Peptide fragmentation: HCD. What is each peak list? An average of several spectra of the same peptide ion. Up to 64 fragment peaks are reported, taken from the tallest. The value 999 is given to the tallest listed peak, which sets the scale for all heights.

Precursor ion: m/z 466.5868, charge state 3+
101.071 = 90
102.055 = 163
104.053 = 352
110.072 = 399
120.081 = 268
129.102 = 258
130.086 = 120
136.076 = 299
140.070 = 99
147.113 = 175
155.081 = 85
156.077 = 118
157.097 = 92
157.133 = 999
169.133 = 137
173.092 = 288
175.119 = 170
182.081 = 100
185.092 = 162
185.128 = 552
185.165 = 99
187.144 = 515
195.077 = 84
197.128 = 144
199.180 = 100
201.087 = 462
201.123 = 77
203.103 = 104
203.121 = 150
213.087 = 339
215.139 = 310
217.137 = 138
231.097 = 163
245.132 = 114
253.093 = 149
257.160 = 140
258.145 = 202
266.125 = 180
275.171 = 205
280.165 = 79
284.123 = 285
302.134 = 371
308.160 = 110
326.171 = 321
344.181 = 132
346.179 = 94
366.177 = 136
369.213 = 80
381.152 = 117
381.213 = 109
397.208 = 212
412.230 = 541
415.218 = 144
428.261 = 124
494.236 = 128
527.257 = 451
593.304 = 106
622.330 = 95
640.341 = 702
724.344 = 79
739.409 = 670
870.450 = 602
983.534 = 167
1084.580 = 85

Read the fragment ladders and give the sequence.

Given a precursor m/z of 466.5868 and a charge of 3+, the neutral mass equals 1396.739 Da.

The y series goes from the C-terminus, and its starting value is water plus a proton (19.018):
y1 147.113: +128.095 = K
y2 275.171: +128.058 = Q
y3 412.230: +137.059 = H
y4 527.257: +115.027 = D
y5 640.341: +113.084 = L/I
y6 739.409: +99.068 = V
y7 870.450: +131.041 = M
y8 983.534: +113.084 = L/I
y9 1084.580: +101.046 = T
Intact peptide (MH+) less the final y ion: 313.17 = a gap, left open

Here is the b series, read from the N-terminus and starting from a proton (1.007):
b2 185.128: +184.121 = a gap that could be A + L/I
b4 415.218: +230.090 = a gap that could be E + T, or M + V

The complement of y 1084.580 lies 129.05 from b 185.128: E

These steps get as far as {184.121}ETLMVLDHQK, leaving the gaps open. Each L may be isoleucine.

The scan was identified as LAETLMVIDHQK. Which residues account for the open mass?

LA weighs 184.121, for the gap of 184.121.
Whole peptide: calculated 1396.738 Da, measured 1396.739.

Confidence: 0.99
Interpreted peaks:
y1 147.113
y2 275.171
y3 412.230
y4 527.257
y5 640.341
y6 739.409
y7 870.450
y8 983.534
y9 1084.580
b2 185.128
b4 415.218
y1-H2O 129.102
y1-NH3 130.086
y2-H2O 257.160
y2-NH3 258.145
y5-H2O 622.330
b4-H2O 397.208
a2 157.133
int(AE-CO) 173.092
int(TL-CO) 187.144
int(TL-H2O) 197.128
int(AE) 201.087
int(ET-CO) 203.103
int(ET-H2O) 213.087
int(TL) 215.139
int(LM-CO) 217.137
int(ET) 231.097
int(LM) 245.132
int(DH) 253.093
int(HQ) 266.125
int(AET-H2O) 284.123
int(AET) 302.134
int(ETL-H2O) 326.171
int(ETL) 344.181
int(TLM) 346.179
int(IDH) 366.177
int(DHQ) 381.152
int(IDHQ) 494.236
immonium Q 101.071
immonium E 102.055
immonium M 104.053
immonium H 110.072